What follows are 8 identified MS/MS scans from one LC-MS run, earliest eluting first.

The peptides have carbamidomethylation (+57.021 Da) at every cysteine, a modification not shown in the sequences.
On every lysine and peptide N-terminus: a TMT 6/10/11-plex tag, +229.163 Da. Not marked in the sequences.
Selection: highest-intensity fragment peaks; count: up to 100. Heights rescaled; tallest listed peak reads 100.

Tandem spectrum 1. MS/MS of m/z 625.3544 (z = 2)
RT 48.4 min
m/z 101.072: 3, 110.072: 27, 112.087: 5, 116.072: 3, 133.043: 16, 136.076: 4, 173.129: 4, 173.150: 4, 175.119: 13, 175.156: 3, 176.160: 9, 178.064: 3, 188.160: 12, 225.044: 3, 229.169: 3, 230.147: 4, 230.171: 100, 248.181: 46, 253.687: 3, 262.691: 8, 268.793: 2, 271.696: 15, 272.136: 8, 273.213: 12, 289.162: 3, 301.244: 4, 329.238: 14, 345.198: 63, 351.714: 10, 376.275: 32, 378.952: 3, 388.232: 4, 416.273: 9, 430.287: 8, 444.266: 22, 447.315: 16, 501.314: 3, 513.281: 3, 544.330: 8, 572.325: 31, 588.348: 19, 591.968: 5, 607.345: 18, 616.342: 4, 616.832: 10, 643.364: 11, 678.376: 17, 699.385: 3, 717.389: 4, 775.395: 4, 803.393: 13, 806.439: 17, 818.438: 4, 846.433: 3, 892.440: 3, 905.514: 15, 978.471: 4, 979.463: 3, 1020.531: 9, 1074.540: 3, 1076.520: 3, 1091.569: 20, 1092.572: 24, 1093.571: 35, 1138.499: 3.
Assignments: 376.275 y1 +K, 447.315 y2 +A, 607.345 y3 +C, 678.376 y4 +A, 806.439 y5 +Q, 905.514 y6 +V, 345.198 b1 +D, 444.266 b2 +V, 572.325 b3 +Q, 643.364 b4 +A, 803.393 b5 +C, 430.287 y2-NH3, 416.273 a2, 544.330 a3, 775.395 a5, 616.342 precursor-H2O++, 616.832 precursor-NH3++, 101.072 imm(Q), 133.043 imm(C(cam)), 230.171 whole tag
Best match: DVQACAK - 99%
Mods: only the fixed ones; Formula: C47[13C]8H94N12[15N]2O16S; Precursor error: +3.2 ppm; Intensity explained: 52%; Residues the ladder does not order: none

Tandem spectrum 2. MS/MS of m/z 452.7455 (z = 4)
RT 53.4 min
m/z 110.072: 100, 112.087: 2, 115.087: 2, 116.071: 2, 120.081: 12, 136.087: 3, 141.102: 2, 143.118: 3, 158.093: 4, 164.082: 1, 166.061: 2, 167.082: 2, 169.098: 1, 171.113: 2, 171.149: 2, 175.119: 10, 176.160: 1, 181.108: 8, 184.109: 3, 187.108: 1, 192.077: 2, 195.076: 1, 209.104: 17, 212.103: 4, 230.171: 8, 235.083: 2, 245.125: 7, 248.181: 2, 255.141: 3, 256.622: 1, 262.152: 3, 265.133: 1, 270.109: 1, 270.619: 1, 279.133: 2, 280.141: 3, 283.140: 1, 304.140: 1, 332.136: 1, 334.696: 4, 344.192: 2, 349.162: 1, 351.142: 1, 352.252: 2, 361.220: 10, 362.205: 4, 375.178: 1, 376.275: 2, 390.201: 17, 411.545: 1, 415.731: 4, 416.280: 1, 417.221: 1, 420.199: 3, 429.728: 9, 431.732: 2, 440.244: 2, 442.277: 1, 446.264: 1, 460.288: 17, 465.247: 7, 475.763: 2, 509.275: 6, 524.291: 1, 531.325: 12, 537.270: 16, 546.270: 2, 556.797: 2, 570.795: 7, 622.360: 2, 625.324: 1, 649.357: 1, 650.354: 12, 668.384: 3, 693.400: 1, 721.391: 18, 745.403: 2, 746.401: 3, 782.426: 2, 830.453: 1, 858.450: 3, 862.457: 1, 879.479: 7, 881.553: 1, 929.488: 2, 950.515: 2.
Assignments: 175.119 y1 +R, 262.152 y2 +S, 361.220 y3 +V, 460.288 y4 +V, 531.325 y5 +A, 668.384 y6 +H, 334.696 y6++, 782.426 y7 +N, 879.479 y8 +P, 440.244 y8++, 950.515 y9 +A, 475.763 y9++, 390.201 b1 +C, 537.270 b2 +F, 650.354 b3 +L, 721.391 b4 +A, 858.450 b5 +H, 429.728 b5++, 929.488 b6 +A, 465.247 b6++, 570.795 b8++ +PN, 158.093 y1-NH3, 245.125 y2-NH3, 344.192 y3-NH3, 442.277 y4-H2O, 862.457 y8-NH3, 431.732 y8-NH3++, 362.205 a1, 509.275 a2, 622.360 a3, 693.400 a4, 830.453 a5, 141.102 internal AP-CO, 143.118 internal AV-CO, 169.098 internal AP, 171.113 internal AV, 181.108 internal AH-CO, 184.109 internal PN-CO, 187.108 internal VS, 209.104 internal AH, 212.103 internal PN, 280.141 internal AHA, 283.140 internal APN, 349.162 internal PNH, 420.199 internal HAPN, 110.072 imm(H), 112.087 imm(R-NH3), 120.081 imm(F), 230.171 whole tag
Best match: CFLAHAPNHAVVSR - 99%
Mods: only the fixed ones; Formula: C77[13C]4H127N24[15N]O20S; Precursor error: +0.8 ppm; Intensity explained: 85%; Residues the ladder does not order: none

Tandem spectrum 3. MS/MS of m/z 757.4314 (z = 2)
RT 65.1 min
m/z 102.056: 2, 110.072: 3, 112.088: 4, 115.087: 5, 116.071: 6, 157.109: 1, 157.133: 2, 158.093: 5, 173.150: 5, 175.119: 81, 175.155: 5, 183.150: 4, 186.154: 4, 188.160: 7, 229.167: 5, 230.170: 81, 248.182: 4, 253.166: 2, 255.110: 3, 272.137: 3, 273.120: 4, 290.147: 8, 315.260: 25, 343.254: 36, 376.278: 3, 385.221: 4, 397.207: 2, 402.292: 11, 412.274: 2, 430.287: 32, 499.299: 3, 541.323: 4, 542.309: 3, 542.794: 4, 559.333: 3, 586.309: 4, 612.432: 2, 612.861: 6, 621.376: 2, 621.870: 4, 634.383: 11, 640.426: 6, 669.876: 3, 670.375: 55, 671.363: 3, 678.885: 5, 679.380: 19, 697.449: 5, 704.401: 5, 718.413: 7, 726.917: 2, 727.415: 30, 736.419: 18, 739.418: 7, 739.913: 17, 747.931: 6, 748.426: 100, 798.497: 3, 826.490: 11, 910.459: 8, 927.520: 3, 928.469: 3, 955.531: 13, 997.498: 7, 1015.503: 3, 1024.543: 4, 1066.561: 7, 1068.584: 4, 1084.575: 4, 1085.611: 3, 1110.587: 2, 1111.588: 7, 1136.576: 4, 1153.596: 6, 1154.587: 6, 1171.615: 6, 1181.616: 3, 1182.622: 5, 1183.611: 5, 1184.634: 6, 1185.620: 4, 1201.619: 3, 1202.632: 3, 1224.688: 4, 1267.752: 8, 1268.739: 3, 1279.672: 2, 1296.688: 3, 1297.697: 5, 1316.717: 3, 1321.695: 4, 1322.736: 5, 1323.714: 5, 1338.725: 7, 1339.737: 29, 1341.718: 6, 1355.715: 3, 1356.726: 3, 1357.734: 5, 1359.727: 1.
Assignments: 175.119 y1 +R, 290.147 y2 +D, 559.333 y4 +LR, 1084.575 y9, 542.794 y9++, 1171.615 y10 +S, 586.309 y10++, 343.254 b1 +L, 430.287 b2 +S, 640.426 b4 +PL, 697.449 b5 +G, 826.490 b6 +E, 955.531 b7 +E, 612.861 b9++ +LR, 1339.737 b10 +D, 670.375 b10++, 157.109 y1-H2O, 158.093 y1-NH3, 272.137 y2-H2O, 273.120 y2-NH3, 541.323 y4-H2O, 542.309 y4-NH3, 1066.561 y9-H2O, 1153.596 y10-H2O, 1154.587 y10-NH3, 412.274 b2-H2O, 315.260 a1, 402.292 a2, 612.432 a4, 798.497 a6, 748.426 precursor-H2O++, 385.221 internal LRD, 397.207 internal PLGE, 102.056 imm(E), 112.088 imm(R-NH3), 230.170 whole tag
Best match: LSPLGEELRDR - 99%
Mods: only the fixed ones; Formula: C62[13C]4H113N18[15N]O21; Precursor error: +1.3 ppm; Intensity explained: 63%; Residues the ladder does not order: P3-L4, L8-R9

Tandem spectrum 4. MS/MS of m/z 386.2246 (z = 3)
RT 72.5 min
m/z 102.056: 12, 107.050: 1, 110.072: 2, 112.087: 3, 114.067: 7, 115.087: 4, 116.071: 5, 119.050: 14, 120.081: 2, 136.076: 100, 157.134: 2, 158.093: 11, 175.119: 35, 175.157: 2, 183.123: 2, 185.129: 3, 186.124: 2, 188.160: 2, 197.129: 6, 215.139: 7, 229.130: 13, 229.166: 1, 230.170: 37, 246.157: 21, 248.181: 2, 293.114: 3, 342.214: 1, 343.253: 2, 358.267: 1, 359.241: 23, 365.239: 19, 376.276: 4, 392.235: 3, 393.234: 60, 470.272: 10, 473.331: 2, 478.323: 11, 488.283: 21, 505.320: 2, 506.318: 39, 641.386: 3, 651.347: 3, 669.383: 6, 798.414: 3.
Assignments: 175.119 y1 +R, 246.157 y2 +A, 359.241 y3 +I, 488.283 y4 +E, 651.347 y5 +Y, 393.234 b1 +Y, 506.318 b2 +L, 669.383 b3 +Y, 158.093 y1-NH3, 229.130 y2-NH3, 342.214 y3-NH3, 470.272 y4-H2O, 365.239 a1, 478.323 a2, 641.386 a3, 157.134 internal IA-CO, 185.129 internal IA, 293.114 internal YE, 102.056 imm(E), 112.087 imm(R-NH3), 136.076 imm(Y), 230.170 whole tag
Best match: YLYEIAR - 95%
Mods: only the fixed ones; Formula: C52[13C]4H86N11[15N]O14; Precursor error: +2.5 ppm; Intensity explained: 85%; Residues the ladder does not order: none

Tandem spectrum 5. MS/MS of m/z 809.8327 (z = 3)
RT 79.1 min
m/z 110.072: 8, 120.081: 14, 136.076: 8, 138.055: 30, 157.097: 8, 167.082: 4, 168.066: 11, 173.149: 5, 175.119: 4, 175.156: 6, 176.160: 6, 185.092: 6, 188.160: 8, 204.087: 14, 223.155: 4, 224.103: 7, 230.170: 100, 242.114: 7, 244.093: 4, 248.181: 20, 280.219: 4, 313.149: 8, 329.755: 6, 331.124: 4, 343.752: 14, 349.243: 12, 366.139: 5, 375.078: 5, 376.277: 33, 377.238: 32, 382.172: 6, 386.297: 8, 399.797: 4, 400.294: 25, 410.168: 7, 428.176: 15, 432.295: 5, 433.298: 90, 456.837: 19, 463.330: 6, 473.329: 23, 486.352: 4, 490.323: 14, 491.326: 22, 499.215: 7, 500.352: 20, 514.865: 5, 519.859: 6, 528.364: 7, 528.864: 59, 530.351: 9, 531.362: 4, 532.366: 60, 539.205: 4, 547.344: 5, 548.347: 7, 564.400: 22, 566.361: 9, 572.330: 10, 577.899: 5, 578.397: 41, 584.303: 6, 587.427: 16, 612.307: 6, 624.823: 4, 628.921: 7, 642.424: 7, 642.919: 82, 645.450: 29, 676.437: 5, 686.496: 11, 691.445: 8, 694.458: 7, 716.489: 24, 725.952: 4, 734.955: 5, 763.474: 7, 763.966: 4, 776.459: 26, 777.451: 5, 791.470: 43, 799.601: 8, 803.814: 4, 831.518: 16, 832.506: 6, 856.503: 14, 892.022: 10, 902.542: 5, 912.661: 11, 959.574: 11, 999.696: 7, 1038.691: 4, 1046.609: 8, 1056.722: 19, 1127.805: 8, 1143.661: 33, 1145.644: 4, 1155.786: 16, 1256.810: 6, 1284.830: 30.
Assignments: 376.277 y1 +K, 433.298 y2 +G, 532.366 y3 +V, 645.450 y4 +L, 716.489 y5 +A, 831.518 y6 +D, 959.574 y8 +GA, 1046.609 y9 +S, 1143.661 y10 +P, 572.330 y10++, 587.427 b1 +K, 686.496 b2 +V, 343.752 b2++, 400.294 b3++ +L, 912.661 b4 +L, 456.837 b4++, 999.696 b5 +S, 500.352 b5++, 1056.722 b6 +G, 528.864 b6++, 1155.786 b7 +V, 578.397 b7++, 1284.830 b8 +E, 642.919 b8++, 691.445 b9++ +P, 734.955 b10++ +S, 763.474 b11++ +G, 856.503 b13++ +AD, 892.022 b14++ +A, 519.859 b6-H2O++, 725.952 b10-H2O++, 157.097 internal GV, 167.082 internal PS-H2O, 185.092 internal PS, 224.103 internal PSG-H2O, 242.114 internal PSG, 244.093 internal GAD, 313.149 internal PSGA, 331.124 internal SGAD, 428.176 internal PSGAD, 499.215 internal PSGADA, 230.170 whole tag
Best match: KVLLSGVEPSGADALVGK - 99%
Mods: only the fixed ones; Formula: C101[13C]12H194N23[15N]3O31; Precursor error: +1.9 ppm; Intensity explained: 63%; Residues the ladder does not order: none

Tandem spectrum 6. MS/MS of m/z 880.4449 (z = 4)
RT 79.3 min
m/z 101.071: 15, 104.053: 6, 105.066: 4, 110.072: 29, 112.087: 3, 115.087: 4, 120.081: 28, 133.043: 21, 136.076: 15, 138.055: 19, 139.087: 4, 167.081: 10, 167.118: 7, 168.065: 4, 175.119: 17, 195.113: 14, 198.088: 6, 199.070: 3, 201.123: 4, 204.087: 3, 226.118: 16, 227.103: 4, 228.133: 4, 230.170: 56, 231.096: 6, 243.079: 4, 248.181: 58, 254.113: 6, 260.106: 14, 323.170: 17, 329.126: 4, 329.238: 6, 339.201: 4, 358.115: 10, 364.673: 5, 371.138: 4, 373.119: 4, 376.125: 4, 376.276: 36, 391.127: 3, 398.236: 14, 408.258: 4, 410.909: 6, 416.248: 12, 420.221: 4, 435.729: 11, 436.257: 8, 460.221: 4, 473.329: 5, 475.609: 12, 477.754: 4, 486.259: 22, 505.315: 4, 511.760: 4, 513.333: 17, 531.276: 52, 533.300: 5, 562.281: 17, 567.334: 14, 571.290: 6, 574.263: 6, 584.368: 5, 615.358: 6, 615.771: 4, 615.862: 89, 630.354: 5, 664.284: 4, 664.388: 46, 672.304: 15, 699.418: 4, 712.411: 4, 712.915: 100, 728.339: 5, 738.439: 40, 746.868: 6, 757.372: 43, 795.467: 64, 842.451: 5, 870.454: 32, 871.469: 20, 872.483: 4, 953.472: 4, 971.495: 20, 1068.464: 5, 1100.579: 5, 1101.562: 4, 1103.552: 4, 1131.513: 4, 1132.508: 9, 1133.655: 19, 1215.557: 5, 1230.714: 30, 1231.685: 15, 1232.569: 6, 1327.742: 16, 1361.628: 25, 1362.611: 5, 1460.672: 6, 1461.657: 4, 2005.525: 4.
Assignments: 376.276 y1 +K, 513.333 y2 +H, 584.368 y3 +A, 795.467 y5 +PN, 398.236 y5++, 1133.655 y8 +PQI, 567.334 y8++, 1230.714 y9 +P, 615.862 y9++, 410.909 y9+++, 664.388 y10++ +P, 712.915 y11++ +P, 475.609 y11+++, 416.248 b1 +W, 531.276 b2 +D, 757.372 b4 +PE, 870.454 b5 +L, 971.495 b6 +T, 1131.513 b7 +C, 1232.569 b8 +T, 1361.628 b9 +E, 1460.672 b10 +V, 167.118 internal PP-CO, 195.113 internal PP, 226.118 internal PQ, 227.103 internal PE, 228.133 internal VQ, 231.096 internal TE, 260.106 internal QM, 323.170 internal PPQ, 339.201 internal PQI, 358.115 internal QSC-H2O, 373.119 internal CTE-H2O, 376.125 internal QSC, 391.127 internal CTE, 420.221 internal PPPQ, 436.257 internal PPQI, 101.071 imm(Q), 104.053 imm(M), 110.072 imm(H), 133.043 imm(C(cam)), 230.170 whole tag
Best match: WDPELTCTEVQMQSCPPPPQIPNAHK - 90%
Mods: only the fixed ones; Formula: C148[13C]8H242N38[15N]2O46S3; Precursor error: +8.7 ppm; Intensity explained: 64%; Residues the ladder does not order: P3-E4, Q11-C15, P19-I21, P22-N23

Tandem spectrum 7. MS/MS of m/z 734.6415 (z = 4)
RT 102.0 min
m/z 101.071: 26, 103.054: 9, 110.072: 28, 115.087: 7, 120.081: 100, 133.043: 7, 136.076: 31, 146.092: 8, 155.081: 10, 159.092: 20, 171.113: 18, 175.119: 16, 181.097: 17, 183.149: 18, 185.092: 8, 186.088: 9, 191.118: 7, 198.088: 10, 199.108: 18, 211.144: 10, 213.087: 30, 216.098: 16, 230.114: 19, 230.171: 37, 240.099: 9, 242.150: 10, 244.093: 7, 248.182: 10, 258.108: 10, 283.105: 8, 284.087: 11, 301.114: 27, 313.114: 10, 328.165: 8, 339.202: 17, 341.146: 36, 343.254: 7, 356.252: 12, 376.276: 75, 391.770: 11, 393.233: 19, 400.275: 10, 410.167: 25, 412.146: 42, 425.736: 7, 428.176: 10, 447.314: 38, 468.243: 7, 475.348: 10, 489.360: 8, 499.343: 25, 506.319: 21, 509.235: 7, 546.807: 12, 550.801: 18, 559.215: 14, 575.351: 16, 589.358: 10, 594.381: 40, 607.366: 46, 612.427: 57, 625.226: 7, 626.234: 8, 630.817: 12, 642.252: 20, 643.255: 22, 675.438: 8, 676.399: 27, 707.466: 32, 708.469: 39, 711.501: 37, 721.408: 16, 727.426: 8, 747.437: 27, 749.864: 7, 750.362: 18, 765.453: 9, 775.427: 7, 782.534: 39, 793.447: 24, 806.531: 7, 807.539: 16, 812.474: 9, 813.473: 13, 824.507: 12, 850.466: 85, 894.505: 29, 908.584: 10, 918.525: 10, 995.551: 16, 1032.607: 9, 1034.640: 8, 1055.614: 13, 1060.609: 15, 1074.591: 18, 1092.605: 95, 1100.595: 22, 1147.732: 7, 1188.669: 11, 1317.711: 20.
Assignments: 175.119 y1 +R, 575.351 y5, 676.399 y6 +T, 747.437 y7 +A, 894.505 y8 +F, 995.551 y9 +T, 1092.605 y10 +P, 546.807 y10++, 393.233 b1 +Y, 506.319 b2 +L, 607.366 b3 +T, 793.447 b4 +W, 850.466 b5 +G, 1060.609 b7 +PL, 1188.669 b8 +Q, 1317.711 b9 +E, 1074.591 y10-H2O, 589.358 b3-H2O, 765.453 a4, 1032.607 a7, 339.202 internal PLQ, 341.146 internal PDQ, 428.176 internal PDQS, 468.243 internal PLQE, 101.071 imm(Q), 120.081 imm(F), 136.076 imm(Y), 159.092 imm(W), 230.171 whole tag
Best match: YLTWGPLQEPDQSVPTFATTSVLR - 99%
Mods: only the fixed ones; Formula: C132[13C]4H208N31[15N]O40; Precursor error: +1.3 ppm; Intensity explained: 41%; Residues the ladder does not order: P6-L7, P10-V14, T20-L23

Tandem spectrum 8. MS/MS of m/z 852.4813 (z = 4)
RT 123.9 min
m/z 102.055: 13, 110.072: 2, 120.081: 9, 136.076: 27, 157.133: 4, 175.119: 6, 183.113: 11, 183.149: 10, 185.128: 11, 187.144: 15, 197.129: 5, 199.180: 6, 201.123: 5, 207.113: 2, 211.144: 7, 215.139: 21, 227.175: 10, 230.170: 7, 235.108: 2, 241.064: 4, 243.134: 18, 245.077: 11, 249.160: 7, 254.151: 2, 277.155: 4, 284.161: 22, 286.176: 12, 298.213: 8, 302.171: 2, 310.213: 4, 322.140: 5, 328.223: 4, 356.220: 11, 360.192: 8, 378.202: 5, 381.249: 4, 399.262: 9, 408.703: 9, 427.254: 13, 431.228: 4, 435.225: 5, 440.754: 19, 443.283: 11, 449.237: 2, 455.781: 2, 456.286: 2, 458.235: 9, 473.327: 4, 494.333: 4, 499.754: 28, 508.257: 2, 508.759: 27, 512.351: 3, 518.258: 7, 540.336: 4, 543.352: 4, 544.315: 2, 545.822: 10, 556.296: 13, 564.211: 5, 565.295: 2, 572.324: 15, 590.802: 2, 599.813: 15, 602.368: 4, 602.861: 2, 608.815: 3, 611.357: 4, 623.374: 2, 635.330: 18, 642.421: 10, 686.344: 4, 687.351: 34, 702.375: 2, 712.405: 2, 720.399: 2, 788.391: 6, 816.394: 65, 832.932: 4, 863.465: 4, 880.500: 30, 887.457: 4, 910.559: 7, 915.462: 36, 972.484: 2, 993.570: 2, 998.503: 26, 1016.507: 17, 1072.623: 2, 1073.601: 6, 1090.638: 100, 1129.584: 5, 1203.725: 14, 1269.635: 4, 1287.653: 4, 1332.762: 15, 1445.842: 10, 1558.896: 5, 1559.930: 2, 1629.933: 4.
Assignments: 175.119 y1 +R, 611.357 y5, 712.405 y6 +T, 880.500 y8 +PA, 440.754 y8++, 993.570 y9 +L, 1090.638 y10 +P, 545.822 y10++, 1203.725 y11 +I, 602.368 y11++, 1332.762 y12 +E, 1445.842 y13 +L, 443.283 b3 +GGV, 572.324 b4 +E, 687.351 b5 +D, 816.394 b6 +E, 915.462 b7 +V, 1016.507 b8 +T, 1129.584 b9 +L, 1287.653 b11 +SA, 456.286 y4-H2O, 863.465 y8-NH3, 1072.623 y10-H2O, 1073.601 y10-NH3, 998.503 b8-H2O, 1269.635 b11-H2O, 157.133 internal IA-CO, 183.113 internal VT-H2O, 183.149 internal IP-CO, 185.128 internal IA, 187.144 internal TL-CO, 197.129 internal TL-H2O, 199.180 internal LL-CO, 201.123 internal VT, 207.113 internal AY-CO, 211.144 internal IP, 215.139 internal TL, 227.175 internal LL, 235.108 internal AY, 243.134 internal LE, 245.077 internal ED, 249.160 internal YI-CO, 277.155 internal YI, 284.161 internal TLS-H2O, 286.176 internal TIA, 298.213 internal IAL, 302.171 internal TLS, 310.213 internal ITI-H2O, 322.140 internal SAY, 328.223 internal ITI, 356.220 internal LLE, 360.192 internal YIT-H2O, 378.202 internal YIT, 399.262 internal ITIA, 427.254 internal ALLE, 435.225 internal LSAY, 449.237 internal AYIT, 102.055 imm(E), 110.072 imm(H), 136.076 imm(Y), 230.170 whole tag
Best match: GGVEDEVTLSAYITIALLEIPLPATHTVVR - 99%
Mods: only the fixed ones; Formula: C152[13C]4H257N36[15N]O47; Precursor error: -0.0 ppm; Intensity explained: 76%; Residues the ladder does not order: G1-V3, S10-A11, Y12-L17, P23-A24, H26-V29

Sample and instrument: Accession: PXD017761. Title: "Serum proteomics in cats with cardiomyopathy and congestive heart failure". Source organism: Felis catus. The study looks for serum protein biomarkers of feline primary cardiomyopathy with congestive heart failure. Serum from cats with cardiomyopathy and congestive heart failure, cats with asymptomatic cardiomyopathy and healthy cats was compared by TMT-based quantitative proteomics. Each run is a TMT sixplex pool of five samples plus a pooled internal standard. Recorded for this sample: material: serum. The digesting enzyme was trypsin. Spectrometer: Q Exactive.